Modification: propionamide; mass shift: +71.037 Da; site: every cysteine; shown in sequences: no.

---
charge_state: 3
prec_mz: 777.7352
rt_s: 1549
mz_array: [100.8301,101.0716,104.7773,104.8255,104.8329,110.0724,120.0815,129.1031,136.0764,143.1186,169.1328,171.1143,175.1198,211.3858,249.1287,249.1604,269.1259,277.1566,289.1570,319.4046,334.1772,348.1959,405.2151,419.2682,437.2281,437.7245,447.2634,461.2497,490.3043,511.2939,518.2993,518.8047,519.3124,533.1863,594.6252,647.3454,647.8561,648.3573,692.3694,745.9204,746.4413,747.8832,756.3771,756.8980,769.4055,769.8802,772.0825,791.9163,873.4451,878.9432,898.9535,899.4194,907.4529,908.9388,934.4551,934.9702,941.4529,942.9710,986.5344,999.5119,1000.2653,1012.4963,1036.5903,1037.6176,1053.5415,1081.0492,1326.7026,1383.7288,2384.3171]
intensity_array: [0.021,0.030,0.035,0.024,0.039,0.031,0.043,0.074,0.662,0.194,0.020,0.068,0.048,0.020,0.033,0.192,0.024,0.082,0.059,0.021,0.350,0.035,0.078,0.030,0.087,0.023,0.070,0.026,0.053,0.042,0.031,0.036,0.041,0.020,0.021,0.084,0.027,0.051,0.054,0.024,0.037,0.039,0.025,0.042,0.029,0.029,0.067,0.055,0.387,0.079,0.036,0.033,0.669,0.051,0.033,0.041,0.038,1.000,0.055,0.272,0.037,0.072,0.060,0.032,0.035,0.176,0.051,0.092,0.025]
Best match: GIYIAGCAQGPKDIPESVSQAR
Conf.: 99%
Mods: only the fixed ones | Molecular formula: C100H163N29O33S | Calculated mass: 2330.1689 Da | Precursor error: +6.4 ppm | Backbone bonds with an ion: 13 of 21 | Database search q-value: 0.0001 | Order not shown by the fragments: G1-I2, A8-Q9, P11-D13, P15-E16, S17-V18, S19-A21
Marked peaks:
175.1198 y1
461.2497 y4
647.3454 y6
873.4451 y8
437.2281 y8²⁺
986.5344 y9
1326.7026 y12
1383.7288 y13
692.3694 y13²⁺
791.9163 y15²⁺
878.9432 y16²⁺
907.4529 y17²⁺
942.9710 y18²⁺
999.5119 y19²⁺
1081.0492 y20²⁺
171.1143 b2
334.1772 b3
447.2634 b4
518.2993 b5
747.8832 y14-NH3²⁺
934.4551 y18-NH3²⁺
769.4055 b15-H2O²⁺
143.1186 a2
419.2682 a4
490.3043 a5
249.1604 int. IY-CO
277.1566 int. IY
348.1959 int. YIA
405.2151 int. YIAG
101.0716 immonium Q
136.0764 immonium Y

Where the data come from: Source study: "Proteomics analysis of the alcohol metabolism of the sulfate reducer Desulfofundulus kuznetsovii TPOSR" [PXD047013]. The specimen is from Desulfofundulus sp. TPOSR. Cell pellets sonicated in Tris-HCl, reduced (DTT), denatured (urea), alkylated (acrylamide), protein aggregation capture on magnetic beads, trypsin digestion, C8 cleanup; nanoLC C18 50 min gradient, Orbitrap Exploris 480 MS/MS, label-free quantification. The sample: strain: TPOSR (DSM 110707); genome: GCF_011393055.1; material: cells; treatment: lactate (20 mM) as electron donor; time: mid-exponential phase. Protein digestion was performed with trypsin. Acquisition details: instrument Orbitrap Exploris 480, fragmentation HCD.